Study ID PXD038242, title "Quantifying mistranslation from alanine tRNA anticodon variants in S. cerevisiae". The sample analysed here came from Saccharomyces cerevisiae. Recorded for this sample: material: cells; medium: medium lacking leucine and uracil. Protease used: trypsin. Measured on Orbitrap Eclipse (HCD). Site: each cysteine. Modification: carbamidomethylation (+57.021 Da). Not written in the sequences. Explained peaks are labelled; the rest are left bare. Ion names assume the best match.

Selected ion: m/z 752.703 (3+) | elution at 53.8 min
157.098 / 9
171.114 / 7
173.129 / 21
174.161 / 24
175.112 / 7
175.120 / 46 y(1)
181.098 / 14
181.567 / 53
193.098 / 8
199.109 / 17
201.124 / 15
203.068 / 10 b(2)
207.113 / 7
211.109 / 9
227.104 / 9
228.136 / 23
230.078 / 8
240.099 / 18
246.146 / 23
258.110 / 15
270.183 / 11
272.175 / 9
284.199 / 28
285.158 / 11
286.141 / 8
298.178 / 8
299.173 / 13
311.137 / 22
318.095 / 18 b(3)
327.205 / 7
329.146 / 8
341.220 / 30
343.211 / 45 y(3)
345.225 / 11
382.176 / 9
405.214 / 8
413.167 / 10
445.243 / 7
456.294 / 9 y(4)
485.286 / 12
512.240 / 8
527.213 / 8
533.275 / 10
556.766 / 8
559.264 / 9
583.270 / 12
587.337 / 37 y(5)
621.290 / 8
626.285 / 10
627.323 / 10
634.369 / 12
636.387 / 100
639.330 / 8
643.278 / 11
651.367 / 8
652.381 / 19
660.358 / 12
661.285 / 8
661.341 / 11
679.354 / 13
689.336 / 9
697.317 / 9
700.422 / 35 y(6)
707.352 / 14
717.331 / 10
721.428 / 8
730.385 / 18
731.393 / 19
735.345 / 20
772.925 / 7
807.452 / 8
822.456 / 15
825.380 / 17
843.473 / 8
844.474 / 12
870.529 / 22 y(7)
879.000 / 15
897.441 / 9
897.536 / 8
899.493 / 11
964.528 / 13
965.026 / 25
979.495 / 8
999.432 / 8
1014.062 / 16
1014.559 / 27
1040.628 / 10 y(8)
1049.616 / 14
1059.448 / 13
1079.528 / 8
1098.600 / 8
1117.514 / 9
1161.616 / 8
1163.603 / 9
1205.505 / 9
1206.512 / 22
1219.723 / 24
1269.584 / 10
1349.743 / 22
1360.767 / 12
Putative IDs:
  SDDAPEEQNTEK[Acetyl]K[Acetyl]IMIPAR: 0.90
Modified residues: acetylation on K12 and acetylation on K13; Chemical formula: C94H154N26O36S; Calculated monoisotopic mass: 2255.0740 Da; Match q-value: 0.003; Source protein: Myosin-4 (MYO4, P32492); Measured neutral mass: 2255.087 Da; Residues whose order the peaks leave open: S1-D2, A4-E11, P17-A18